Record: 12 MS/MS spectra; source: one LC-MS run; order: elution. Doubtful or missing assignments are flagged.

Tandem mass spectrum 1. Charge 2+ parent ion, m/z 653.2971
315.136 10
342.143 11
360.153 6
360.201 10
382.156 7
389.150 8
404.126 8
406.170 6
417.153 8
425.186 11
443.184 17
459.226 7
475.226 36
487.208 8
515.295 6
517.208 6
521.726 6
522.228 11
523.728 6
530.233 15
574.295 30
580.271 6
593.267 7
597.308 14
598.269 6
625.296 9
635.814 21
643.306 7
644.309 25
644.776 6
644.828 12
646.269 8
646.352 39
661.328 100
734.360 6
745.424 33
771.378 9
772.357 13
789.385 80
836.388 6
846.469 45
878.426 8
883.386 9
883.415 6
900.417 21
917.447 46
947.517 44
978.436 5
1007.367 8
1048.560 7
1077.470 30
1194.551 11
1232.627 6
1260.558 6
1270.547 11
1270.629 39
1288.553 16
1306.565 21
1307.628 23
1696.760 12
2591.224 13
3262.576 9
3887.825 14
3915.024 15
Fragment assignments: 360.201 is y3; 475.226 is y4; 574.295 is y5; 661.328 is y6; 789.385 is y7; 917.447 is y8; 459.226 is y8++; 1077.470 is y9; 389.150 is b3; 517.208 is b4; 771.378 is y7-H2O; 772.357 is y7-NH3; 900.417 is y8-NH3; 530.233 is y9-H2O++; 404.126 is DC[+57.0215]Q internal; 417.153 is C[+57.0215]QQ internal
Best hit: LDC[+57.0215]QQSVDNAR (0.99)
Elemental formula: C50H84N18O21S | Precursor neutral mass: 1304.580 Da

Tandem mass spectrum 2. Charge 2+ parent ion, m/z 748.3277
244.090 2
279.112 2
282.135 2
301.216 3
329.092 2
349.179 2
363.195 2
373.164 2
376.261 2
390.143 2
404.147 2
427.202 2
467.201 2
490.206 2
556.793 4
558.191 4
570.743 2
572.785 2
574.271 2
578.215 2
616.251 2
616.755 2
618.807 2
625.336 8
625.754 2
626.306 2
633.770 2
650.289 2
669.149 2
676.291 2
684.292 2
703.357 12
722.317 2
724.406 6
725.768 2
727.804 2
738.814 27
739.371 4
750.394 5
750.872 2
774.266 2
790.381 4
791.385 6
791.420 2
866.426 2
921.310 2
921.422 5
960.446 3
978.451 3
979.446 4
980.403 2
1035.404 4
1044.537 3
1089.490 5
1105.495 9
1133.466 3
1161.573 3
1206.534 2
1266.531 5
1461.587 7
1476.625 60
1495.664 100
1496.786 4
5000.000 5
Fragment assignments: 427.202 is y3; 703.357 is y5; 790.381 is y6; 921.422 is y7; 978.451 is y8; 1266.531 is y10; 633.770 is y10++; 684.292 is y11++; 390.143 is b3; 558.191 is b5-NH3; 979.446 is y8 M+1
Best hit: QTC[+57.0215]QGMSYLHDR (0.90)
Elemental formula: C60H94N20O21S2 | Precursor neutral mass: 1494.641 Da

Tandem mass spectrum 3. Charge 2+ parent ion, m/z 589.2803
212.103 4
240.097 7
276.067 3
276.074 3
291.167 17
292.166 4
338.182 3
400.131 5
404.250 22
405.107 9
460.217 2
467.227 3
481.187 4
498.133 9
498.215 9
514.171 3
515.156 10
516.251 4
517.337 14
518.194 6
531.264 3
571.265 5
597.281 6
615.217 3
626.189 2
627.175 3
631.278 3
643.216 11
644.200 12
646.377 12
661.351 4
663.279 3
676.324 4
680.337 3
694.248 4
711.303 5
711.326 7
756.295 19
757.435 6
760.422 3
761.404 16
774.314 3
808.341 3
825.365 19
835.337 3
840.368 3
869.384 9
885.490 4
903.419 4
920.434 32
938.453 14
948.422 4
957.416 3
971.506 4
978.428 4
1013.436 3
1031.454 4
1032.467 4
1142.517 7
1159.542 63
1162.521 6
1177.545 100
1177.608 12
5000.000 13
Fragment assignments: 291.167 is y3; 404.250 is y4; 517.337 is y5; 646.377 is y6; 761.404 is y7; 774.314 is b6; 1031.454 is b9; 903.419 is y8-H2O; 1032.467 is y9-NH3; 516.251 is y9-H2O++; 240.097 is b2-NH3; 400.131 is b3-NH3; 514.171 is b4-H2O; 515.156 is b4-NH3; 643.216 is b5-H2O; 644.200 is b5-NH3; 756.295 is b6-H2O; 869.384 is b7-H2O; 957.416 is b8-NH3; 1013.436 is b9-H2O; 405.107 is C[+57.0215]DE internal; 518.194 is C[+57.0215]DEI internal
Best hit: QQC[+57.0215]DEILSGK (0.99)
Elemental formula: C47H80N14O19S | Precursor neutral mass: 1176.546 Da

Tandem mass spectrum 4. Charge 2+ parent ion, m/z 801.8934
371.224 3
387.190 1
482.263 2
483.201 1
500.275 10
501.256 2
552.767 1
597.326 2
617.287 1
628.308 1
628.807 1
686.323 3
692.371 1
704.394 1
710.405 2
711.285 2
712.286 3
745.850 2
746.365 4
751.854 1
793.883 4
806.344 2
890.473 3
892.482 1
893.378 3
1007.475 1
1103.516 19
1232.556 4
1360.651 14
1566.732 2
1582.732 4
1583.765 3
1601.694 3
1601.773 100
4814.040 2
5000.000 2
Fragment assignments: 806.344 is y6; 893.378 is y7; 1103.516 is y9; 1232.556 is y10; 1360.651 is y11; 371.224 is b3; 500.275 is b4; 597.326 is b5; 710.405 is b6; 482.263 is b4-H2O; 387.190 is EKE internal
Best hit: IEKEPISMNEQER (0.99)
Elemental formula: C66H111N19O25S | Precursor neutral mass: 1601.772 Da

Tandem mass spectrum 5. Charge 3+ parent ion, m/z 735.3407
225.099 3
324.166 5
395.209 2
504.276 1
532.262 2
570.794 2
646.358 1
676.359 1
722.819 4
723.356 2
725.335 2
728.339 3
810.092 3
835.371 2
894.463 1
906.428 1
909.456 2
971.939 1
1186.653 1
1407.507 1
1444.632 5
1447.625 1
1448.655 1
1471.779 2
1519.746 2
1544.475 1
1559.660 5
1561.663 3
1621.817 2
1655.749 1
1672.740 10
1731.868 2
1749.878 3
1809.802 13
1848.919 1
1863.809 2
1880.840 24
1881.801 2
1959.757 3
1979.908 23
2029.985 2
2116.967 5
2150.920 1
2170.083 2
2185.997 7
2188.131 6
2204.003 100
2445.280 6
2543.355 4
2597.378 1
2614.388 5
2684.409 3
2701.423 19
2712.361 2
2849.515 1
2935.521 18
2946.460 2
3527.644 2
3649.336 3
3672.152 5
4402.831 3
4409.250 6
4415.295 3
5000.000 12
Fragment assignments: 723.356 is y5; 1444.632 is y11; 722.819 is y11++; 1559.660 is y12; 1672.740 is y13; 1809.802 is y14; 1880.840 is y15; 1979.908 is y16; 2116.967 is y17; 225.099 is b2; 324.166 is b3; 532.262 is b5; 835.371 is y6-NH3; 1863.809 is y15-NH3; 2204.003 is parent
Best hit: SHVAHLDSMTC[+57.0215]IENYDRR (0.90)
Elemental formula: C90H142N30O31S2 | Precursor neutral mass: 2203.000 Da

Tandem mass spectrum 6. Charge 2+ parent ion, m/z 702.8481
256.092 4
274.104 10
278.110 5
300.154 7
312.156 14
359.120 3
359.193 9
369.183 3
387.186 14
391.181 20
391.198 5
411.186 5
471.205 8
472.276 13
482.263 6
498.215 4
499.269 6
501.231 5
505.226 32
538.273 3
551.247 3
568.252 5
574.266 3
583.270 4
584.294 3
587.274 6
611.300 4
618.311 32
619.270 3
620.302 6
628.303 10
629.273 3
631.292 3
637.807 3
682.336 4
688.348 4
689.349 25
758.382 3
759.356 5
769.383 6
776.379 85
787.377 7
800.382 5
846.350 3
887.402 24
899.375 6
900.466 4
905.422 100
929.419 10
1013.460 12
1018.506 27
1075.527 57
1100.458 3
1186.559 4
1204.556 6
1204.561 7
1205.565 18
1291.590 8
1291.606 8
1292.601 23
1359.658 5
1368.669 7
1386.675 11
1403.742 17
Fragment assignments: 391.181 is y3; 505.226 is y4; 618.311 is y5; 689.349 is y6; 776.379 is y7; 905.422 is y8; 1018.506 is y9; 1075.527 is y10; 538.273 is y10++; 1204.561 is y11; 1291.606 is y12; 387.186 is b4; 787.377 is b8; 900.466 is b9; 759.356 is y7-NH3; 887.402 is y8-H2O; 1186.559 is y11-H2O; 312.156 is b3-H2O; 369.183 is b4-H2O; 482.263 is b5-H2O; 611.300 is b6-H2O; 769.383 is b8-H2O; 359.193 is a4; 256.092 is SEG-H2O internal; 274.104 is SEG internal; 300.154 is EGL internal; 359.120 is NDE internal
Best hit: LSEGLESALNDEK (0.99)
Elemental formula: C58H97N15O25 | Precursor neutral mass: 1403.682 Da

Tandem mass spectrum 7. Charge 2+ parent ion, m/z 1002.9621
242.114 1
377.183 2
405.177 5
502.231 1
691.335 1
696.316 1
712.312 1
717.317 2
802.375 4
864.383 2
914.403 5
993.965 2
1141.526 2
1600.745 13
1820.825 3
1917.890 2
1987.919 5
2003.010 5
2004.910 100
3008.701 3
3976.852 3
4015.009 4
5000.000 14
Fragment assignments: 1141.526 is y9; 1600.745 is y13; 1820.825 is y15; 1917.890 is y16; 242.114 is b3; 405.177 is b4; 502.231 is b5; 717.317 is b7; 864.383 is b8; 377.183 is a4; 993.965 is parent-H2O++; 2004.910 is parent
Best hit: SPGYPSQFQLTTSEC[+57.0215]FR (0.90)
Elemental formula: C88H129N23O29S | Precursor neutral mass: 2003.910 Da

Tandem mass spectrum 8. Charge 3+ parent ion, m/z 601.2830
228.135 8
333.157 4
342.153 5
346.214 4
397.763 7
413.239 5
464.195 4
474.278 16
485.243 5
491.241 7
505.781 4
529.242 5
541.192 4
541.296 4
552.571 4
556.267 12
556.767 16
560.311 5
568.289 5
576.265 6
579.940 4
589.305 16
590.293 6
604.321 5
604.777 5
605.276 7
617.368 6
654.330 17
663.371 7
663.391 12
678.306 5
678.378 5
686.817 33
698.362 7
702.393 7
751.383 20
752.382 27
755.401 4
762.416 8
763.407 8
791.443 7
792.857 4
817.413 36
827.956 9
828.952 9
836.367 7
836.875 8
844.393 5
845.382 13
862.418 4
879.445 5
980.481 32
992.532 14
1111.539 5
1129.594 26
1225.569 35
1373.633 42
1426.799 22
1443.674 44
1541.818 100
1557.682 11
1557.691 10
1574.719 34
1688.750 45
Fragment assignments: 474.278 is y4; 589.305 is y5; 702.393 is y6; 817.413 is y7; 980.481 is y8; 1111.539 is y9; 556.267 is y9++; 1225.569 is y10; 686.817 is y11++; 1443.674 is y12; 1574.719 is y13; 1688.750 is y14; 228.135 is b2; 604.777 is y10-NH3++; 678.306 is y11-NH3++; 1557.682 is y13-NH3; 836.367 is y14-NH3++; 342.153 is b3-NH3; 333.157 is AFN internal; 464.195 is NMAF internal; 556.767 is y9++ M+1; 605.276 is y10-NH3++ M+1; 836.875 is y14-NH3++ M+1
Best hit: LNMAFNMYDIDKNGR (0.99)
Elemental formula: C77H120N22O24S2 | Precursor neutral mass: 1800.827 Da

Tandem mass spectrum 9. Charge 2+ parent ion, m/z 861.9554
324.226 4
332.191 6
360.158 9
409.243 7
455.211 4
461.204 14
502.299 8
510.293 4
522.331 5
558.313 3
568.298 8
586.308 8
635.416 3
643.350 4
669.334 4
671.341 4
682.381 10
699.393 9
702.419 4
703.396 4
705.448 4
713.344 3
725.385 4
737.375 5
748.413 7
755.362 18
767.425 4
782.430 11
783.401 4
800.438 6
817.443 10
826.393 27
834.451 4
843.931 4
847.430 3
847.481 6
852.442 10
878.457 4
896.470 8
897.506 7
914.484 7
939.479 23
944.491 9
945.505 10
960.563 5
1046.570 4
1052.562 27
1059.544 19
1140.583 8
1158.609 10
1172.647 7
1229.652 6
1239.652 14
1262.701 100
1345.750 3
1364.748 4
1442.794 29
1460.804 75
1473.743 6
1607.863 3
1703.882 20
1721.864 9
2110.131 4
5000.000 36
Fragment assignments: 755.362 is y7; 826.393 is y8; 939.479 is y9; 1052.562 is y10; 1262.701 is y12; 682.381 is y13++; 1460.804 is y14; 1607.863 is y15; 360.158 is b3; 461.204 is b4; 671.341 is b6; 897.506 is b8; 1345.750 is y13-H2O; 1442.794 is y14-H2O; 643.350 is a6; 324.226 is PIL internal; 409.243 is PTPI internal; 522.331 is PTPIL internal; 635.416 is PTPILL internal
Best hit: DFPTPILLASYEASAK (0.99)
Elemental formula: C80H123N17O25 | Precursor neutral mass: 1721.896 Da

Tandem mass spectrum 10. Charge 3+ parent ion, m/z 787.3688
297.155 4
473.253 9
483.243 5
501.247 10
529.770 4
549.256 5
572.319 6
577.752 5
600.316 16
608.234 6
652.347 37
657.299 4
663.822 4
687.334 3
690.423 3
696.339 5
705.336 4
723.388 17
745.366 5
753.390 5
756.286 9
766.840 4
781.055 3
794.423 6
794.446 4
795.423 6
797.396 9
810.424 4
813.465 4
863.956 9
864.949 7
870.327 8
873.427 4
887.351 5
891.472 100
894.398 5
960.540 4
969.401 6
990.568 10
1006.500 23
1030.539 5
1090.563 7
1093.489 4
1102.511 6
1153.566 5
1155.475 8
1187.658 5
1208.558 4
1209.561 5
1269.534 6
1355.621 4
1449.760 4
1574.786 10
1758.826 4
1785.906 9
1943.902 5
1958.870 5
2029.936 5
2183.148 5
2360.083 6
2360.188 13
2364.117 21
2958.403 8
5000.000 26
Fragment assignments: 652.347 is y6; 723.388 is y7; 794.423 is y8; 891.472 is y9; 1006.500 is y10; 1153.566 is y11; 501.247 is b5; 600.316 is b6; 1093.489 is b10; 297.155 is b4-H2O; 483.243 is b5-H2O; 696.339 is b7-H2O; 797.396 is b8-H2O; 473.253 is a5; 572.319 is a6
Best hit: AGSVWVNTYDNFDPAAPFGGFK (0.90)
Elemental formula: C111H150N26O32 | Precursor neutral mass: 2359.085 Da

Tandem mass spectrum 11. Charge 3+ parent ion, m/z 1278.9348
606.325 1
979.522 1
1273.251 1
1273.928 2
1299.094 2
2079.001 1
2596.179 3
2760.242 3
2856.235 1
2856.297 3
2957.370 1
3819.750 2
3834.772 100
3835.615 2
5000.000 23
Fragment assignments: 606.325 is y5; 979.522 is y8; 2079.001 is y17; 2596.179 is y21; 2957.370 is y24; 2856.235 is b23; 1273.251 is parent-NH3+++; 3834.772 is parent
Best hit: WDTITNFVVYGC[+57.0215]NWDYC[+57.0215]NHPSLIPYLPNTFK (0.60)
Precursor neutral mass: 3833.783 Da

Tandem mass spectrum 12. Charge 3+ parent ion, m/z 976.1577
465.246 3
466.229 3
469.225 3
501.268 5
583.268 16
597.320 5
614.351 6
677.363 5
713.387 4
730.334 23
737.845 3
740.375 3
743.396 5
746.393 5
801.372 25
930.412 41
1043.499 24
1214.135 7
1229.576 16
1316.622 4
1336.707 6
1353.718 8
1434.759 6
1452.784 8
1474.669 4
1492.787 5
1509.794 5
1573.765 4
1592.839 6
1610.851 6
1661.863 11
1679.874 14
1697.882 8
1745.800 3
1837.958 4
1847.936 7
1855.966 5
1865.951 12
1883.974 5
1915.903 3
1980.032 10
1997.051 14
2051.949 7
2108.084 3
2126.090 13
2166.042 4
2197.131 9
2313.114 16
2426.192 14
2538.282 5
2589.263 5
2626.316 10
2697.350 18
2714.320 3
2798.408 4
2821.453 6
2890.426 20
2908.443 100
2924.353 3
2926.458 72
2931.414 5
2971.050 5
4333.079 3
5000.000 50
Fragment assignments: 469.225 is y3; 583.268 is y4; 730.334 is y5; 801.372 is y6; 930.412 is y7; 1043.499 is y8; 1229.576 is y9; 1316.622 is y10; 1474.669 is y12; 737.845 is y12++; 1573.765 is y13; 1745.800 is y15; 1915.903 is y17; 2166.042 is y19; 2313.114 is y20; 2426.192 is y21; 2626.316 is y23; 2697.350 is y24; 2798.408 is y25; 501.268 is b5; 614.351 is b6; 1353.718 is b13; 677.363 is b13++; 1452.784 is b14; 1509.794 is b15; 1610.851 is b16; 1697.882 is b17; 1883.974 is b18; 1997.051 is b19; 2126.090 is b20; 2197.131 is b21; 2589.263 is b24; 597.320 is b6-NH3; 1336.707 is b13-NH3; 1434.759 is b14-H2O; 1492.787 is b15-NH3; 746.393 is b15-H2O++; 1592.839 is b16-H2O; 1679.874 is b17-H2O; 1865.951 is b18-H2O; 1980.032 is b19-NH3; 2108.084 is b20-H2O; 1855.966 is a18; 2926.458 is parent
Best hit: QTASLIFLHGLGDVGTSWLEAFNMYR (0.99)
Elemental formula: C134H200N34O38S | Precursor neutral mass: 2925.451 Da

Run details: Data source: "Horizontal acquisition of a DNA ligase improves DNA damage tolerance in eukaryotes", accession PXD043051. Source species: Adineta vaga. Sample details: material: whole animal soluble protein extract. Digested with trypsin. Which instrument? timsTOF Pro.